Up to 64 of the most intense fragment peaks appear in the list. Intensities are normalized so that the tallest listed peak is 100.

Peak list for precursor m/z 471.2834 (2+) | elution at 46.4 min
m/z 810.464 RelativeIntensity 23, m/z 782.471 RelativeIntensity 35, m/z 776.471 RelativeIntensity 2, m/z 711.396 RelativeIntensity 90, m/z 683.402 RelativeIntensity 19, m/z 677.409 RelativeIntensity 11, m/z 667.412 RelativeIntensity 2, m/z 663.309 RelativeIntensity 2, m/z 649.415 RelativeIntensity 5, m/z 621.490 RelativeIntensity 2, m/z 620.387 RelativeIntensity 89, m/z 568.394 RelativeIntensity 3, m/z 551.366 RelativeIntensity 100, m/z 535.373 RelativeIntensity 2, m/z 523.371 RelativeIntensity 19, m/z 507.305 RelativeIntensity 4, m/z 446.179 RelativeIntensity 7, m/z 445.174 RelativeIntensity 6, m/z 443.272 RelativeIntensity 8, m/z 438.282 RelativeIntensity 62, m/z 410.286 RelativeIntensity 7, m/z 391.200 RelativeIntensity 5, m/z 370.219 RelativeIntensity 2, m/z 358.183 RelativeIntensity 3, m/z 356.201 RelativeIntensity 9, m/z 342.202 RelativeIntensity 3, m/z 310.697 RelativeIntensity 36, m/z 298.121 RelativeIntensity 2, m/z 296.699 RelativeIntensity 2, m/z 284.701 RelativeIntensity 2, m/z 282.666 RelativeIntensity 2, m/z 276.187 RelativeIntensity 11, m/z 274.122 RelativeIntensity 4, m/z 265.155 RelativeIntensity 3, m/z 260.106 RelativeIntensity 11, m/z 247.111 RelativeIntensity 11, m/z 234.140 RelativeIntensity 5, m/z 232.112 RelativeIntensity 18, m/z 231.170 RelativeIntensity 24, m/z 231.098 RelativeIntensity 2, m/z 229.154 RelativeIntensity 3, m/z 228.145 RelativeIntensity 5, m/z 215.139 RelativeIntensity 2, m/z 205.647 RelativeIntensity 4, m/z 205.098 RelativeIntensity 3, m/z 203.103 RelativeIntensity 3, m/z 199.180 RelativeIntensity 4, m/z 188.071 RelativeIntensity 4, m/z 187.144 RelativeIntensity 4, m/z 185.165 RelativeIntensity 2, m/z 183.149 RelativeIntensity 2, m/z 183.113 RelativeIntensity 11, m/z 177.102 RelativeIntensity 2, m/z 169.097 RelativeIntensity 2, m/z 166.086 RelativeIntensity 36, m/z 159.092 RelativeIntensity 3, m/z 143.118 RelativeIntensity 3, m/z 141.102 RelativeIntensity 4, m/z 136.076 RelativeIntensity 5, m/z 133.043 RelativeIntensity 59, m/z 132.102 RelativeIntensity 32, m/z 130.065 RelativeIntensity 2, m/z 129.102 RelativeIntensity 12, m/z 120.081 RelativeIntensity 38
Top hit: RAPIIC[+57.0215]VL - confident
Molecular formula: C42H76N12O10S | Explained intensity: 60% | Protein: Eukaryotic translation initiation factor 5B (EIF5B, O60841) | Precursor neutral mass: 940.552 Da
Peak identities: 132.102 y(1), 231.170 y(2), 391.200 y(3), 228.145 b(2), 438.282 b(4), 551.366 b(5), 276.187 b(5)++, 711.396 b(6), 356.201 b(6)++, 810.464 b(7), 410.286 a(4), 523.371 a(5), 683.402 a(6), 782.471 a(7), 141.102 internal AP-CO, 169.097 internal AP, 232.112 internal C[+57.0215]V-CO, 260.106 internal C[+57.0215]V, 274.122 internal IC[+57.0215], 133.043 immonium C(cam)

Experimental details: The sample analysed here came from Homo sapiens. The proteins underwent chymotrypsin digestion. Fragmentation: HCD; instrument: Q Exactive.